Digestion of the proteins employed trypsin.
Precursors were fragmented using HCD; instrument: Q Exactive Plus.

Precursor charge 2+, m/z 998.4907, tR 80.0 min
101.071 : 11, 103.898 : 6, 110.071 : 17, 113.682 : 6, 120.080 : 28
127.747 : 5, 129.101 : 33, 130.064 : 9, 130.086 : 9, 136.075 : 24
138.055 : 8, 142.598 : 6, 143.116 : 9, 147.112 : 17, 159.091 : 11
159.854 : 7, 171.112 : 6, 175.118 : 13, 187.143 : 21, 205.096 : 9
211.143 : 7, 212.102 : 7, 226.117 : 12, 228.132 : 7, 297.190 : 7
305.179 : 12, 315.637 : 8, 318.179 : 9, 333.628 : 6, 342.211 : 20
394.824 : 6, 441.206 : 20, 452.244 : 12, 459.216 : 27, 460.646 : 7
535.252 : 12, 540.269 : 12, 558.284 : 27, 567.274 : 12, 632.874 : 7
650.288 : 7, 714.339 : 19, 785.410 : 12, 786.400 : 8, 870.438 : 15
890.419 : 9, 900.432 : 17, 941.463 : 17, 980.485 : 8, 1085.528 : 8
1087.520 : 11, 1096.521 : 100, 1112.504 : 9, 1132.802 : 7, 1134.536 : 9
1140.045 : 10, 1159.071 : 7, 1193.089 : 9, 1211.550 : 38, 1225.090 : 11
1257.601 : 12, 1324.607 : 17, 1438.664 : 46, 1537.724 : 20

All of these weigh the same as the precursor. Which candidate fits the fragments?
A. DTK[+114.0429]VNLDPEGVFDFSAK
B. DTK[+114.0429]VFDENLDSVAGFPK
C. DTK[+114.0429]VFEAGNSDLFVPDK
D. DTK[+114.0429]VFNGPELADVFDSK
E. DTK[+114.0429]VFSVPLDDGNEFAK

Candidate A, DTK[+114.0429]VNLDPEGVFDFSAK. b and y ions with a match: 14 for A, 5 for B, 5 for C, 5 for D and 5 for E.

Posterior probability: 99%
Matched peaks: imm. F 120.080, y1-H2O 129.101, y1-NH3 130.086, y1 147.112, internal-NL 228.132, y3 305.179, internal-K[+114.0429]V 342.211, b3-H2O 441.206, y4 452.244, b3 459.216, b4-H2O 540.269, b4 558.284, y5 567.274, y6 714.339, b6 785.410, y8 870.438, b7 900.432, y10 1096.521, y11 1211.550, y13 1438.664, y14 1537.724